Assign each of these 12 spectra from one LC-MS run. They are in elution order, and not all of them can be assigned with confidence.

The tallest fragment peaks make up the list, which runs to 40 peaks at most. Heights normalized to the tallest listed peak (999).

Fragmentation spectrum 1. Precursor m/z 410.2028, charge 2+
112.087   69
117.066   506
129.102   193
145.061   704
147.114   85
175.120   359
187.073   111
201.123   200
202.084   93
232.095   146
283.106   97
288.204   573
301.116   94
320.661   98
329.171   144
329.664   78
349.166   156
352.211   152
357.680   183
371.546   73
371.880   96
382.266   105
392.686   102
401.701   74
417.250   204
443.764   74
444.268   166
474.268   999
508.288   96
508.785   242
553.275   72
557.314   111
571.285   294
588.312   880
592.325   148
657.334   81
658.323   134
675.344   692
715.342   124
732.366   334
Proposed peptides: {"SGSNGELR": "very strong"}
Molecular formula: C31H54N12O14
Mass error: +3.4 ppm
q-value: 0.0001
Source protein: Anti-sigma-W factor RsiW (SAMN02745219_02343, A0A1M6IIX3)
Observed mass: 818.391 Da
Peaks accounted for: 112.087 imm. R-NH3; 117.066 a2; 145.061 b2; 175.120 y1; 187.073 int GE; 202.084 int SN; 232.095 b3; 283.106 int NGE-H2O; 288.204 y2; 301.116 int NGE; 329.171 y6-H2O^2; 329.664 y6-NH3^2; 357.680 y7-H2O^2; 417.250 y3; 474.268 y4; 571.285 y5-NH3; 588.312 y5; 657.334 y6-H2O; 658.323 y6-NH3; 675.344 y6; 715.342 y7-NH3; 732.366 y7

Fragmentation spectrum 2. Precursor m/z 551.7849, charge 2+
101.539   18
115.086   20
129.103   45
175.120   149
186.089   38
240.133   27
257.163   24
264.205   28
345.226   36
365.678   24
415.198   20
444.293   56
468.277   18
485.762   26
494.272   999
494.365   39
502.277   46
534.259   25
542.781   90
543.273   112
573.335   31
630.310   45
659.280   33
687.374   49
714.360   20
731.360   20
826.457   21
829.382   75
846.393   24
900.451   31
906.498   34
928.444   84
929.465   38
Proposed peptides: {"DGSRNEVAVR": "very strong"}
Molecular formula: C43H75N17O17
Mass error: +2.3 ppm
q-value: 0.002
Source protein: Protein translocase subunit SecE (secE, A0A1M6LZT0)
Observed mass: 1101.555 Da
Peaks accounted for: 175.120 y1; 257.163 y2-NH3; 345.226 y3; 415.198 b8^2; 444.293 y4; 485.762 y9-NH3^2; 494.272 y9^2; 542.781 prec-H2O^2; 543.273 prec-NH3^2; 573.335 y5; 659.280 b6; 687.374 y6; 826.457 y7-NH3; 829.382 b8; 900.451 a9; 928.444 b9

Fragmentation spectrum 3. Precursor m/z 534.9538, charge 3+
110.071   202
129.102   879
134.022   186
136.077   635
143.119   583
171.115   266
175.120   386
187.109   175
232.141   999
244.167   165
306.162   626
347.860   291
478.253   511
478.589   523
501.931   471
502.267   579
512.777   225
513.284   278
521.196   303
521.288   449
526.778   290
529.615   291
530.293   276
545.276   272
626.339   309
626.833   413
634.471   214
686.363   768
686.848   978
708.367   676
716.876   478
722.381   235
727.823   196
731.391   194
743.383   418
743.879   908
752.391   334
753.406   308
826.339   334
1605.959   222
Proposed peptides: {"VAYVEPSRRPTDGR": "strong"}
Molecular formula: C68H111N23O22
Mass error: +7.6 ppm
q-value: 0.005
Observed mass: 1601.840 Da
Peaks accounted for: 136.077 imm. Y; 143.119 a2; 171.115 b2; 175.120 y1; 232.141 y2; 478.253 y12^3; 478.589 y12^3 iso1; 501.931 y13^3; 502.267 y13^3 iso1; 512.777 y9-NH3^2; 513.284 y9-NH3^2 iso1; 521.288 y9^2; 545.276 y5; 626.339 y11-H2O^2; 626.833 y11-NH3^2; 686.363 b12^2; 708.367 y12-NH3^2; 716.876 y12^2; 743.383 y13-H2O^2; 743.879 y13-NH3^2; 752.391 y13^2

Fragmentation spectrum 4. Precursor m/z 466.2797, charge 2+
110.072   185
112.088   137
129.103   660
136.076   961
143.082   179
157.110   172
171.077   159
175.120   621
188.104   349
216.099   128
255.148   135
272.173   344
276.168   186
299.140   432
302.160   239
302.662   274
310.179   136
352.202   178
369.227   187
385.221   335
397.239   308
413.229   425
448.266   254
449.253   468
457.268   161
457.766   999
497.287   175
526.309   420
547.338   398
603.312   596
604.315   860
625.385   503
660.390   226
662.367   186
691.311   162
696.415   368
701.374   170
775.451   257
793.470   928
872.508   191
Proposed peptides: {"RLDFKPR": "very strong"}
Molecular formula: C42H70N14O10
Mass error: +5.3 ppm
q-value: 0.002
Observed mass: 930.545 Da
Peaks accounted for: 112.088 imm. R-NH3; 157.110 y1-H2O; 175.120 y1; 255.148 y2-NH3; 272.173 y2; 385.221 b3; 457.766 prec-NH3^2; 547.338 y4; 660.390 b5; 662.367 y5; 775.451 y6
Probable second peptide in the scan: NTGDNTPAVIHTR, 3+, precursor 465.91. Ions: 216.099 b2; 276.168 y2; 413.229 y3; 526.309 y4; 625.385 y5; 696.415 y6; 793.470 y7

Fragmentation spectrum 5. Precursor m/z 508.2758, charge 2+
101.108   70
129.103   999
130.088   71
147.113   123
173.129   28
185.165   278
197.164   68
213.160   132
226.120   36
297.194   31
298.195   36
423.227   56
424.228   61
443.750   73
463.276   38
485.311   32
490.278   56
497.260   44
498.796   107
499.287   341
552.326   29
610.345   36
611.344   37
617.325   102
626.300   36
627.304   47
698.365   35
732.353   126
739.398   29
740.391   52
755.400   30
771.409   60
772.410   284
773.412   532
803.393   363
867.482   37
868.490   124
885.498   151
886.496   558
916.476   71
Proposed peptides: {"VLADGADQVK": "very strong"}
Molecular formula: C43H74N12O16
Mass error: +2.4 ppm
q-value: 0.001
Source protein: Nuclease SbcCD subunit C (SAMN02745219_01960, A0A1M6HAC5)
Observed mass: 1014.537 Da
Peaks accounted for: 101.108 imm. K; 129.103 y1-H2O; 130.088 y1-NH3; 147.113 y1; 185.165 a2; 213.160 b2; 617.325 y6; 732.353 y7; 803.393 y8; 916.476 y9

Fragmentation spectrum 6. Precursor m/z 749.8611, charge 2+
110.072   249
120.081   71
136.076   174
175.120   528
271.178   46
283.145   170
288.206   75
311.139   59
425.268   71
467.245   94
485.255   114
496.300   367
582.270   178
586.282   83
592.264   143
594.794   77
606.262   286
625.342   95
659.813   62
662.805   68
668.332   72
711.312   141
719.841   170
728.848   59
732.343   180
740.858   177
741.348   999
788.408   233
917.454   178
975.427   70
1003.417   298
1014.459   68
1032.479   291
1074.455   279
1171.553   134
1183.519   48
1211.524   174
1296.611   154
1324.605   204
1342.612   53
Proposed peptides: {"YFRDEYEAHIR": "very strong"}
Molecular formula: C68H95N19O20
Mass error: +5.0 ppm
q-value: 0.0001
Observed mass: 1497.708 Da
Peaks accounted for: 110.072 imm. H; 120.081 imm. F; 136.076 imm. Y; 175.120 y1; 271.178 y2-NH3; 283.145 a2; 288.206 y2; 311.139 b2; 425.268 y3; 467.245 b3; 496.300 y4; 582.270 b4; 586.282 y9-NH3^2; 594.794 y9^2; 606.262 b9^2; 625.342 y5; 659.813 y10-NH3^2; 662.805 b10^2; 668.332 y10^2; 711.312 b5; 740.858 prec-H2O^2; 741.348 prec-NH3^2; 788.408 y6; 917.454 y7; 975.427 a7; 1003.417 b7; 1014.459 y8-H2O; 1032.479 y8; 1074.455 b8; 1171.553 y9-NH3; 1183.519 a9; 1211.524 b9; 1296.611 a10; 1324.605 b10

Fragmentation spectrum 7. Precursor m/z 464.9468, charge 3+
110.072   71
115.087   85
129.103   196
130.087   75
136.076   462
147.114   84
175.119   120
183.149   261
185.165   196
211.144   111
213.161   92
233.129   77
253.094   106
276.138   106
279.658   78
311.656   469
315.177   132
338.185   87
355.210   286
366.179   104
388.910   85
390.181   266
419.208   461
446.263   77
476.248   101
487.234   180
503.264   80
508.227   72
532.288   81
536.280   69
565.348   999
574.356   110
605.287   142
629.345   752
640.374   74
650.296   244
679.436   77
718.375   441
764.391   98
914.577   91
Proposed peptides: {"IDHIGIAVKDLAK": "strong"}
Molecular formula: C63H109N17O18
Mass error: +3.5 ppm
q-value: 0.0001
Source protein: Methylmalonyl-CoA epimerase (SAMN02745219_00418, A0A1M6BJE1)
Observed mass: 1391.819 Da
Peaks accounted for: 110.072 imm. H; 129.103 y1-H2O; 130.087 y1-NH3; 147.114 y1; 338.185 a3; 366.179 b3; 388.910 y11^3; 446.263 y4; 536.280 b5; 574.356 y5; 640.374 y12^2; 914.577 y9
Probable second peptide in the scan: M(+15.99)KNPYLPLPM(+15.99)R, 3+, precursor 464.58. Ions: 175.119 y1; 276.138 b2; 390.181 b3; 419.208 y3; 487.234 b4; 629.345 y5; 650.296 b5

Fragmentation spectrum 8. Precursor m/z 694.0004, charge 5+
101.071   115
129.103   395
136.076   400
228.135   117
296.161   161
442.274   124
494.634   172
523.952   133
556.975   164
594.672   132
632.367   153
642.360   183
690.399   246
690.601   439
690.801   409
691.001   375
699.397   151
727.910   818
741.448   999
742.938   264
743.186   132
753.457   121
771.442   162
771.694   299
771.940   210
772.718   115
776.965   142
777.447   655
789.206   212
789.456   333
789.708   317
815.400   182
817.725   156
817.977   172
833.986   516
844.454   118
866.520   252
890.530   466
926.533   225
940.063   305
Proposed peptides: {"QALADAGLEPKDIHKVILVGGSTRIPAVQEAIR": "very weak", "QALADAGLEPKDIHKVLLVGGSTRIPAVQEAIR": "very weak"}
Observed mass: 3464.966 Da
Peaks accounted for (best match): 101.071 a1; 296.161 b3-NH3; 690.399 b20^3; 699.397 y13^2; 727.910 y14^2; 777.447 y15^2; 833.986 y16^2; 866.520 y24^3; 890.530 y17^2; 940.063 y18^2

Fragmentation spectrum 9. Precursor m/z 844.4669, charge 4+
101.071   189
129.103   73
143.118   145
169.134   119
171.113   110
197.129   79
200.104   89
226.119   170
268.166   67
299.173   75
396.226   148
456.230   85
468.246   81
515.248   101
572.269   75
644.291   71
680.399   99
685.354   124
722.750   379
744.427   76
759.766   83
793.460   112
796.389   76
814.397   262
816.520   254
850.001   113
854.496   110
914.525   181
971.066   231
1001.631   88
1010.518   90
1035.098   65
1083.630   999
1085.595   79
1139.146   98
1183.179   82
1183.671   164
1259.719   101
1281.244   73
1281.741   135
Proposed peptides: {"AVQDTGIEPVAQPQLELVQVEEGKPVVFKAR": "very strong"}
Molecular formula: C151H248N40O47
Mass error: +4.1 ppm
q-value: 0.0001
Source protein: Trigger factor (tig, A0A1M6IYP4)
Observed mass: 3373.838 Da
Peaks accounted for: 101.071 imm. Q; 143.118 a2; 169.134 int PV-CO; 171.113 b2; 197.129 int PV; 200.104 int AQ; 226.119 int QP; 268.166 int PVA; 299.173 b3; 396.226 int PVAQ; 468.246 int PQLE; 515.248 b5; 572.269 b6; 680.399 int PQLELV; 685.354 b7; 722.750 y19^3; 793.460 y14^2; 796.389 b8-H2O; 814.397 b8; 816.520 y7; 850.001 y15^2; 854.496 y23^3; 914.525 y16^2; 971.066 y17^2; 1001.631 y9; 1010.518 b10; 1035.098 y18^2; 1083.630 y19^2; 1139.146 y20-NH3^2; 1183.179 y21^2; 1259.719 y11

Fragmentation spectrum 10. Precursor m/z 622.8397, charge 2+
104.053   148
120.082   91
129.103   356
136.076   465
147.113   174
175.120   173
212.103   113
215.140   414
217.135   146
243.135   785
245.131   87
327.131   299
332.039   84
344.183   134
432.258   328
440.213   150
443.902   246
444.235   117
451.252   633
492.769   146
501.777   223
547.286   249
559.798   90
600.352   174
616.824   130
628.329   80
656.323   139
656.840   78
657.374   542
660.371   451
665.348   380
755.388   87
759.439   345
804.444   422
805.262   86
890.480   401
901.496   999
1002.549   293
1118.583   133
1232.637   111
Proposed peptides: {"LETPFGPAWVK": "very strong"}
Molecular formula: C61H89N13O15
Mass error: +3.8 ppm
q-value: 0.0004
Source protein: Probable 6-oxopurine nucleoside phosphorylase (SAMN02745219_01221, A0A1M6EJX7)
Observed mass: 1243.665 Da
Peaks accounted for: 120.082 imm. F; 129.103 y1-H2O; 147.113 y1; 215.140 a2; 217.135 int PF-CO; 243.135 b2; 245.131 int PF; 344.183 b3; 432.258 y3; 451.252 y8^2; 492.769 y9-H2O^2; 501.777 y9^2; 600.352 y5; 656.323 int PFGPAW; 657.374 y6; 804.444 y7; 901.496 y8; 1002.549 y9

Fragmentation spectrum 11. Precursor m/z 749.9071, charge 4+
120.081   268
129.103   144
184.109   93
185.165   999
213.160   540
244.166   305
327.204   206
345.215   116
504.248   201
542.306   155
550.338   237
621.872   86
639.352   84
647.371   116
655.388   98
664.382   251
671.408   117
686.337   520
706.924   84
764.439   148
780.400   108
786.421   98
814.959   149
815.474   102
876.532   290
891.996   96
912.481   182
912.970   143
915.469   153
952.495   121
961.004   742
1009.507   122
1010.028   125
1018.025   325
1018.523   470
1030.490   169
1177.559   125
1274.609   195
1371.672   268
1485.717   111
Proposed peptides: {"HVELLRLPGGGLVADTPGFSSLYLPEMK": "strong"}
Molecular formula: C137H218N34O39S
Mass error: +5.1 ppm
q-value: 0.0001
Source protein: Small ribosomal subunit biogenesis GTPase RsgA (rsgA, A0A1M6BNR6)
Observed mass: 2995.599 Da
Peaks accounted for: 120.081 imm. F; 129.103 y1-H2O; 504.248 y4; 621.872 b12^2; 671.408 b13^2; 706.924 b14^2; 764.439 b15^2; 780.400 y6; 814.959 b16^2; 891.996 b18^2

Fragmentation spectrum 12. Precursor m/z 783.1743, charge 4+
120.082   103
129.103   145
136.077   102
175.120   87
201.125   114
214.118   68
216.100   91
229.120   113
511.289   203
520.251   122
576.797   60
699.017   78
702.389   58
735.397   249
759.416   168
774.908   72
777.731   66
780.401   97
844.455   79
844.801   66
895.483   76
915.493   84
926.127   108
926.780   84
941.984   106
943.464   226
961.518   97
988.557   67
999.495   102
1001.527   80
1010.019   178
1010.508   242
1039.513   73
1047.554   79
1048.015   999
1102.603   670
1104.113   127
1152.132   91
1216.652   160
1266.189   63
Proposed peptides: {"VNNTGLVEVPMGITMREIIFGVGGGIRDGK": "strong"}
Molecular formula: C136H229N39O41S2
Mass error: +6.6 ppm
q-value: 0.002
Source protein: NADH-quinone oxidoreductase subunit F (SAMN02745219_03254, A0A1M6LVU7)
Observed mass: 3128.668 Da
Peaks accounted for: 120.082 imm. F; 129.103 y1-H2O; 214.118 b2; 702.389 y7; 735.397 y21^3; 759.416 y8; 844.455 y24^3; 915.493 y10; 988.557 y19^2; 1102.603 y21^2; 1152.132 y22^2; 1216.652 y23^2; 1266.189 y24^2

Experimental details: The sample derives from Desulfofundulus sp. TPOSR. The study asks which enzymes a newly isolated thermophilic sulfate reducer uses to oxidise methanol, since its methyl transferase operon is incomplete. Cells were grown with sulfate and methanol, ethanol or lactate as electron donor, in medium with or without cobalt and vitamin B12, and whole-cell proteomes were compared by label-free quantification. The sample: strain: TPOSR (DSM 110707); genome: GCF_011393055.1; material: cells; treatment: lactate (20 mM) as electron donor; time: mid-exponential phase. The digestion used trypsin. Acquisition: HCD on Orbitrap Exploris 480.